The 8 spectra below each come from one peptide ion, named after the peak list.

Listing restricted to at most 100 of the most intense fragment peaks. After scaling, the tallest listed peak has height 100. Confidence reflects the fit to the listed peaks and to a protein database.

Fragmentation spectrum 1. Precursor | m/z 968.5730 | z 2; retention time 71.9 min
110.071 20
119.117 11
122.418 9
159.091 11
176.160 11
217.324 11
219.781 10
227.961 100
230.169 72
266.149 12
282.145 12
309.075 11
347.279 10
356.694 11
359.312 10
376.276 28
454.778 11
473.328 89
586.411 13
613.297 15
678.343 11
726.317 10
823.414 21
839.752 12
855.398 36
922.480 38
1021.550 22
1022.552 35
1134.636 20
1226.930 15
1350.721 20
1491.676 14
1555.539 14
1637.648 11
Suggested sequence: [+229.1629]-GNFTSSVVITNLPK[+229.1629] at M+1 (prob. 95%)
Modifications: a TMT 6/10/11-plex tag on the N-terminus and a TMT 6/10/11-plex tag on K14 | Monoisotopic mass: 1934.1243 Da | Cleavages seen: 7 of 13 | Neutral mass: 1935.131 Da (M+1 peak)
Assignments: whole tag 230.169, y(1) 376.276, y(2) 473.328, y(3) 586.411, b(6) 823.414, b(7) 922.480, b(8) 1021.550, b(8) isotope 1022.552, b(9) 1134.636

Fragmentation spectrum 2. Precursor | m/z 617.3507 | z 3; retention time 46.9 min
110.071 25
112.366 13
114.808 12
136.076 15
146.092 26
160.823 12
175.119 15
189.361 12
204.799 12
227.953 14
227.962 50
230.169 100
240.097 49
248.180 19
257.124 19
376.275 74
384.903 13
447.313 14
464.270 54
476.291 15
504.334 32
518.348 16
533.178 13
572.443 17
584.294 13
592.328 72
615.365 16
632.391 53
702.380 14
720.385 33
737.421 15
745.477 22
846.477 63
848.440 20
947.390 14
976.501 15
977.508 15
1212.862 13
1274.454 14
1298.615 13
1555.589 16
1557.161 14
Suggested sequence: [+229.1629]-SFQQQQQIQQK[+229.1629] at M+1 (prob. 99%)
Modifications: a TMT 6/10/11-plex tag on the N-terminus and a TMT 6/10/11-plex tag on K11 | Monoisotopic mass: 1848.0259 Da | Cleavages seen: 9 of 10 | Neutral mass: 1849.030 Da (M+1 peak)
Assignments: whole tag 230.169, y(1) 376.275, b(2) 464.270, y(2) 504.334, b(3) 592.328, y(3)-NH3 615.365, y(3) 632.391, b(4)-H2O 702.380, b(4) 720.385, y(4) 745.477, b(5) 848.440, b(6) 976.501, b(6) isotope 977.508

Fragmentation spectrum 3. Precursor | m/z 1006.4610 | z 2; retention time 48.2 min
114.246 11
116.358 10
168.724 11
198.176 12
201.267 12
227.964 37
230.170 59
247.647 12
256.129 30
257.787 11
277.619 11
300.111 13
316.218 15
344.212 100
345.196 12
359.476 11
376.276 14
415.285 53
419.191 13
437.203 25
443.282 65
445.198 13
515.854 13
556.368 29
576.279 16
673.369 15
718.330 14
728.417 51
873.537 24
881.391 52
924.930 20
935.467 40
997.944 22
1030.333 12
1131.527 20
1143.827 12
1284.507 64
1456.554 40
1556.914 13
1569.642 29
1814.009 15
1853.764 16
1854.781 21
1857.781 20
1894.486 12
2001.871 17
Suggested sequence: [+229.1629]-NVIGDQC[+57.0215]DQC[+57.0215]RPGTY (prob. 85%); something else (prob. 15%)
Modifications: a TMT 6/10/11-plex tag on the N-terminus, carbamidomethylation on C7 and carbamidomethylation on C10 | Monoisotopic mass: 2010.9090 Da | Cleavages seen: 6 of 14 | Neutral mass: 2010.907 Da
Assignments: whole tag 230.170, int. PGT 256.129, a(1) 316.218, b(1) 344.212, a(2) 415.285, y(4)-H2O 419.191, y(4) 437.203, b(2) 443.282, int. QC[+57.0215]R 445.198, b(3) 556.368, y(5)-NH3 576.279, b(5) 728.417, y(7) 881.391, prec-NH3++ 997.944, b(8) 1131.527, y(10) 1284.507, y(12) 1456.554, y(13) 1569.642

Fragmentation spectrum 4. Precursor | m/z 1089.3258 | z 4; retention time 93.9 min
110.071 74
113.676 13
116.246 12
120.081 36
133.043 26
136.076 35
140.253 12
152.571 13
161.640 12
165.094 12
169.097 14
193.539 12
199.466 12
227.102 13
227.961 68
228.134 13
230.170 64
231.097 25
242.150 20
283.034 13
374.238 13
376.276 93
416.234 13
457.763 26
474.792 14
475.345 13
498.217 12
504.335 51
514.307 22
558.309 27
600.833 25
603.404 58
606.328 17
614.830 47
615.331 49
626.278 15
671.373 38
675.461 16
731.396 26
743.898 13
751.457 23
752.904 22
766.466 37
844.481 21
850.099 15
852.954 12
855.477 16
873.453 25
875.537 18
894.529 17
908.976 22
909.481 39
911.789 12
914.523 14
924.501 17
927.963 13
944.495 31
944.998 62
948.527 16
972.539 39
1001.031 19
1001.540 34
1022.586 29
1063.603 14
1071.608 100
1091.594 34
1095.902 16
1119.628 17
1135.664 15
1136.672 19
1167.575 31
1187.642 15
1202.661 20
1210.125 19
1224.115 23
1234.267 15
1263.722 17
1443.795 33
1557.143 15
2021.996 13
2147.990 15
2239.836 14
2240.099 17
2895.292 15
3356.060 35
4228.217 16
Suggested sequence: [+229.1629]-MQLELQVPPHDLDAALC[+57.0215]DGLTETEAIQLQQYVQK[+229.1629] at M+1 (prob. 90%)
Modifications: a TMT 6/10/11-plex tag on the N-terminus, carbamidomethylation on C17 and a TMT 6/10/11-plex tag on K34 | Monoisotopic mass: 4352.2438 Da | Cleavages seen: 16 of 33 | Neutral mass: 4353.274 Da (M+1 peak)
Assignments: immonium H 110.071, immonium C(cam) 133.043, immonium Y 136.076, whole tag 230.170, y(1) 376.276, y(2) 504.335, y(3) 603.404, b(4) 731.396, y(4) 766.466, b(5) 844.481, b(13)++ 873.453, y(5) 894.529, b(14)++ 908.976, b(14)++ isotope 909.481, b(15)++ 944.495, b(15)++ isotope 944.998, b(6) 972.539, b(16)++ 1001.031, b(16)++ isotope 1001.540, y(6) 1022.586, b(7) 1071.608, y(7) 1135.664, y(7) isotope 1136.672, y(8) 1263.722

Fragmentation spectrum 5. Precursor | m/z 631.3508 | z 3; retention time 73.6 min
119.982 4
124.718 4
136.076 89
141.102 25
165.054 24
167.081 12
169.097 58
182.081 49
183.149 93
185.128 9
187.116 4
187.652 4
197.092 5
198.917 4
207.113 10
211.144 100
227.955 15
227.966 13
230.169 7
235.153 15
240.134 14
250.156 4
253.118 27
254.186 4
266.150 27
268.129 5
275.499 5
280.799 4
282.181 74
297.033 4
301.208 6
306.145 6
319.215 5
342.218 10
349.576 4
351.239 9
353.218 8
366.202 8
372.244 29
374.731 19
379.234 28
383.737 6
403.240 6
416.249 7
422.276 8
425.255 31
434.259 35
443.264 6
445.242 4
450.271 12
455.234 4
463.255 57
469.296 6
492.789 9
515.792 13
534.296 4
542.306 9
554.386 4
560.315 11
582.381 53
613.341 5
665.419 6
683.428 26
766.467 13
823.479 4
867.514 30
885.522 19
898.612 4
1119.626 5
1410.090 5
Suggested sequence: [+229.1629]-AAPLTTTYAAAPAPLAY (prob. 99%)
Modifications: a TMT 6/10/11-plex tag on the N-terminus | Monoisotopic mass: 1891.0294 Da | Cleavages seen: 12 of 16 | Neutral mass: 1891.031 Da
Assignments: immonium Y 136.076, y(1) 182.081, whole tag 230.169, int. AAP 240.134, y(2) 253.118, int. PAP 266.150, int. APL 282.181, b(1) 301.208, int. YAA 306.145, int. APLA 353.218, y(3) 366.202, b(2) 372.244, int. PAPL 379.234, y(4)-H2O 445.242, int. PAPLA 450.271, y(4) 463.255, b(3) 469.296, y(5) 534.296, a(4) 554.386, b(4) 582.381, b(5)-H2O 665.419, b(5) 683.428, b(6)-H2O 766.467, b(7)-H2O 867.514, b(7) 885.522, b(9) 1119.626

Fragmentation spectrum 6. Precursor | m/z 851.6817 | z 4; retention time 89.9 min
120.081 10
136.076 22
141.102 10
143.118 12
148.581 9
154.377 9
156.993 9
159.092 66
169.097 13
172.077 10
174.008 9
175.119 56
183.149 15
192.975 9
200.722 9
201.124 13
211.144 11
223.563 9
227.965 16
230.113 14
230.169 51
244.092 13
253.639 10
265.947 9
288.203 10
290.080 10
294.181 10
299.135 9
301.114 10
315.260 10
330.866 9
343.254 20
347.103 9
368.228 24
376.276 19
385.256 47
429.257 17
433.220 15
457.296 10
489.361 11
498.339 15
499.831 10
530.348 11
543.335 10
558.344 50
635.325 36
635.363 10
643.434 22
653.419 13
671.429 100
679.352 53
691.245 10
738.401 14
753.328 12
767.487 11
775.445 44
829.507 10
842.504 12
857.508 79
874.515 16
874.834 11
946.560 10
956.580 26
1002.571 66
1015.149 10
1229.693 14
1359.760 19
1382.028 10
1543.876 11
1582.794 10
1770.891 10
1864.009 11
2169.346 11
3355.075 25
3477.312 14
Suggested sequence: [+229.1629]-LNTIWVSC[+57.0215]EGENPADQENIGAVNYLPIR at M+2 (prob. 95%)
Modifications: a TMT 6/10/11-plex tag on the N-terminus and carbamidomethylation on C8 | Monoisotopic mass: 3400.6924 Da | Cleavages seen: 14 of 27 | Neutral mass: 3402.698 Da (M+2 peak)
Assignments: immonium Y 136.076, int. PA-CO 141.102, immonium W 159.092, int. PA 169.097, y(1) 175.119, int. LP-CO 183.149, int. LP 211.144, whole tag 230.169, int. EN 244.092, y(2) 288.203, int. C[+57.0215]E 290.080, int. GEN 301.114, a(1) 315.260, b(1) 343.254, int. C[+57.0215]EG 347.103, y(3)-NH3 368.228, y(3) 385.256, b(2) 457.296, y(4) 498.339, a(3) 530.348, b(3) 558.344, a(4) 643.434, b(4)-H2O 653.419, b(4) 671.429, y(6) 775.445, a(5) 829.507, b(5) 857.508, y(7) 874.515, b(6) 956.580, y(9) 1002.571, y(11) 1229.693

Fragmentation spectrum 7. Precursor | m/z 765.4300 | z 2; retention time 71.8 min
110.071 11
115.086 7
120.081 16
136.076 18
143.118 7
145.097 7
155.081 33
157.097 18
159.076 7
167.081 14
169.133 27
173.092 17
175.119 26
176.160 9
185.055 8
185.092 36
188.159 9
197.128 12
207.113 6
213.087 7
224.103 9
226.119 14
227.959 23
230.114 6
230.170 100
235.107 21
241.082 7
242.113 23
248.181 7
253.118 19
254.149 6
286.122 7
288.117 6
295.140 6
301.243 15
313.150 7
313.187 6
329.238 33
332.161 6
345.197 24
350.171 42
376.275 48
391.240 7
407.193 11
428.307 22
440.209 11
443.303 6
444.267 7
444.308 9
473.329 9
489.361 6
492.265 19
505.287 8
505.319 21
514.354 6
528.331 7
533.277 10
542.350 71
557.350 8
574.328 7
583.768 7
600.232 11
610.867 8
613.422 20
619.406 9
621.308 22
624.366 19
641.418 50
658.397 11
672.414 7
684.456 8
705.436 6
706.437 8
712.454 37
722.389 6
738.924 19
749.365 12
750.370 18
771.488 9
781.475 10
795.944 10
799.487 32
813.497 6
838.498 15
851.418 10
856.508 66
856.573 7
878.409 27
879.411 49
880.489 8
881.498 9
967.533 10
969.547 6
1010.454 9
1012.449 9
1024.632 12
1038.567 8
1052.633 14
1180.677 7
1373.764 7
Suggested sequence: [+229.1629]-VVNVASGPVAGPSF (prob. 99%)
Modifications: a TMT 6/10/11-plex tag on the N-terminus | Monoisotopic mass: 1528.8452 Da | Cleavages seen: 11 of 13 | Neutral mass: 1528.845 Da
Assignments: immonium F 120.081, int. SGP-H2O 224.103, int. AGP 226.119, whole tag 230.170, y(2)-H2O 235.107, int. SGP 242.113, y(2) 253.118, int. GPV 254.149, a(1) 301.243, int. ASGP 313.150, int. VNV 313.187, b(1) 329.238, y(3)-H2O 332.161, y(3) 350.171, y(4) 407.193, b(2) 428.307, a(3) 514.354, b(3) 542.350, a(4) 613.422, b(4) 641.418, a(5) 684.456, b(5) 712.454, a(6) 771.488, b(6)-H2O 781.475, b(6) 799.487, b(7)-H2O 838.498, b(7) 856.508, a(9) 1024.632, b(9) 1052.633

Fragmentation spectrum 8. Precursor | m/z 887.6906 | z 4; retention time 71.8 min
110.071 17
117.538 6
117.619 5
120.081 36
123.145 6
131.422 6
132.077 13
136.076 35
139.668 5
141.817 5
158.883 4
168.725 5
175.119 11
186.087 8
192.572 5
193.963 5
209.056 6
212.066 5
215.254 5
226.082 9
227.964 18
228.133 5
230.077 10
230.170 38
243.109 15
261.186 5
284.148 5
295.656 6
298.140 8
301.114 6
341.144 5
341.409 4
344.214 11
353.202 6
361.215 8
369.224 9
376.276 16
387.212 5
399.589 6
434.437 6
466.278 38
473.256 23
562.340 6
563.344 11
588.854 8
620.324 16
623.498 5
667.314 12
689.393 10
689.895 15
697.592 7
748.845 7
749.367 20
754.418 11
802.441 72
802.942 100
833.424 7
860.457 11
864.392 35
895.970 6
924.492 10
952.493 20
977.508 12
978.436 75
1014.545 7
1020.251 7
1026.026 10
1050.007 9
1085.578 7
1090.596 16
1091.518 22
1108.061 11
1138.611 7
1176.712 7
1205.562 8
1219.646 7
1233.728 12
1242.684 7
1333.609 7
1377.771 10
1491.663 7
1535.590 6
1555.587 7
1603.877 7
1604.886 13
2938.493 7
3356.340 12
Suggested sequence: [+229.1629]-NEFEDNINQYFGGADPEGSGPQQK[+229.1629]PPPR at M+1 (prob. 99%)
Modifications: a TMT 6/10/11-plex tag on the N-terminus and a TMT 6/10/11-plex tag on K24 | Monoisotopic mass: 3545.7217 Da | Cleavages seen: 18 of 27 | Neutral mass: 3546.733 Da (M+1 peak)
Assignments: immonium F 120.081, immonium Y 136.076, y(1) 175.119, int. GGA 186.087, int. NI 228.133, int. DN 230.077, whole tag 230.170, int. NQ 243.109, int. GGAD 301.114, int. GADP 341.144, b(1) 344.214, y(3) 369.224, y(4) 466.278, b(2) 473.256, y(8)++ 588.854, b(3) 620.324, y(11)++ 689.393, y(11)++ isotope 689.895, b(4) 749.367, y(13)++ 802.441, y(13)++ isotope 802.942, b(5) 864.392, y(17)++ 952.493, b(6) 978.436, y(18)++ 1026.026, b(7) 1091.518, y(8) 1176.712, b(8) 1205.562, y(9) 1233.728, b(9) 1333.609, y(11) 1377.771, y(13) 1603.877, y(13) isotope 1604.886

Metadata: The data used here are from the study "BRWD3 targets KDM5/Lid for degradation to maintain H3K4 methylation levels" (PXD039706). Organism(s): Drosophila melanogaster. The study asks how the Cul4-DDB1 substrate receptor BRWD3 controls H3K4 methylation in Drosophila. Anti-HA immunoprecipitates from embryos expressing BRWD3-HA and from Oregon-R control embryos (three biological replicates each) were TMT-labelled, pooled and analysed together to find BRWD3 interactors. Digestion was done with trypsin. The peptide ions were fragmented by HCD; the mass spectrometer was Orbitrap Fusion.